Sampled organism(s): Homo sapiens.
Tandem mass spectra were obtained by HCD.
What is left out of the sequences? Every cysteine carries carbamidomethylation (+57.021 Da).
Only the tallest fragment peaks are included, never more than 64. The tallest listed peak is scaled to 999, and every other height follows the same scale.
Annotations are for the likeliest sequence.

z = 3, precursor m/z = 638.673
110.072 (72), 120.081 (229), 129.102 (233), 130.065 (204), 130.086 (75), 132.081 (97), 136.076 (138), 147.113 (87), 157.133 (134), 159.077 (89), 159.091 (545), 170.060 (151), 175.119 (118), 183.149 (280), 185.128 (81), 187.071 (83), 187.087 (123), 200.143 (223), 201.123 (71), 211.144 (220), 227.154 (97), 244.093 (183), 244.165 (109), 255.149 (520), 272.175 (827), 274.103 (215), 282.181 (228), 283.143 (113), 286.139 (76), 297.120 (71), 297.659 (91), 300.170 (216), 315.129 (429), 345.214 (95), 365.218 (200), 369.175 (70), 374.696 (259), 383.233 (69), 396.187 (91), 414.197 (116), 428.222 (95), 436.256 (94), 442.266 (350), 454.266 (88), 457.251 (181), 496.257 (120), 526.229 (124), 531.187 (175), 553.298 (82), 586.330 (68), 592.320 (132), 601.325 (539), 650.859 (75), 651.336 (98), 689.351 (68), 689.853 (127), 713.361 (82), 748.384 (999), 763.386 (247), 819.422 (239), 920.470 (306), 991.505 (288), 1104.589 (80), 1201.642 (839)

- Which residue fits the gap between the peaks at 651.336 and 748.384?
  For a gap of 97.048, the match is proline (P), with residue mass 97.053.

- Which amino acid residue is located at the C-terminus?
  That is arginine (R).

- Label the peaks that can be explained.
    175.119 y1 +R
  457.251 y4 +GPQ
  297.659 y5^2 +H
  651.336 y6 +G
  748.384 y7 +P
  374.696 y7^2
  819.422 y8 +A
  920.470 y9 +T
  991.505 y10 +A
  496.257 y10^2
  1104.589 y11 +L
  1201.642 y12 +P
  601.325 y12^2
  650.859 y13^2 +V
  300.170 b2 +WL
  713.361 b6
  592.320 y12-H2O^2
  526.229 b4-NH3
  272.175 a2
  157.133 LA-CO internal
  159.077 DA-CO internal
  183.149 PL-CO internal
  185.128 LA internal
  187.071 DA internal
  211.144 PL internal
  244.093 QD internal
  282.181 PLA internal
  286.139 DAV internal
  315.129 QDA internal
  414.197 QDAV internal
  454.266 PLATA internal
  110.072 Imm-H
  159.091 Imm-W

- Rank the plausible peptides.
  WLQDAVPLATAPGHGPQR - near certain

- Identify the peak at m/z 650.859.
  Peak m/z 650.859 -> y13^2: the last 13 residues (VPLATAPGHGPQR), charge 2+.

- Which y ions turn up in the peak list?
  y1, y4, y5, y6, y7, y8, y9, y10, y11, y12 and y13.

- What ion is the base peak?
  The ion observed at m/z 748.384 is y7. It represents the last 7 residues (PGHGPQR), charge 1+.